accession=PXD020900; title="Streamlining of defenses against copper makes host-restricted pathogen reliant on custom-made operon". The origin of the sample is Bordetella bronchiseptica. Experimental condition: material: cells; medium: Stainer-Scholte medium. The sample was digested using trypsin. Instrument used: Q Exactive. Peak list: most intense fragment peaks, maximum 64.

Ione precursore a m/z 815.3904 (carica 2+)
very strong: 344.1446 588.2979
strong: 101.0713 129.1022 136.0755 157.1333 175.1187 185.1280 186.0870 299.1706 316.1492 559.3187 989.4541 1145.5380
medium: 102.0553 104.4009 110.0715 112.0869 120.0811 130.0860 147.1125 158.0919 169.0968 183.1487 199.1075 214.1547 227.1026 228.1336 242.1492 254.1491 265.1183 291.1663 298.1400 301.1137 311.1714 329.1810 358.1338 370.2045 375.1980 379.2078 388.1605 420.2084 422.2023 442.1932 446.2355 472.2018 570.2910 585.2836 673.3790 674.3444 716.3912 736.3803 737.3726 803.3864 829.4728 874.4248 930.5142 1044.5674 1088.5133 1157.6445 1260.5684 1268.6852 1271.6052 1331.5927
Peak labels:
- Imm-E, 102.0553
- Imm-R-NH3, 112.0869
- a2, 157.1333
- y1-NH3, 158.0919
- y1, 175.1187
- b2, 185.1280
- b3, 299.1706
- int(NAD), 301.1137
- int(NADG), 358.1338
- b4, 370.2045
- y3, 375.1980
- y4, 446.2355
- y5, 559.3187
- y6, 674.3444
- y7, 803.3864
- y8, 874.4248
- y9, 989.4541
- y10, 1088.5133
- y11, 1145.5380
- y12, 1260.5684
- y13, 1331.5927
Ranked matches:
1. ALNADGVN[Deamidated]AEDIAAER (0.99)
Modified residues: deamidation on N8; Monoisotopic mass: 1628.7642 Da; Precursor mass error: +1.3 ppm; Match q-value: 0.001; Precursor neutral mass: 1628.766 Da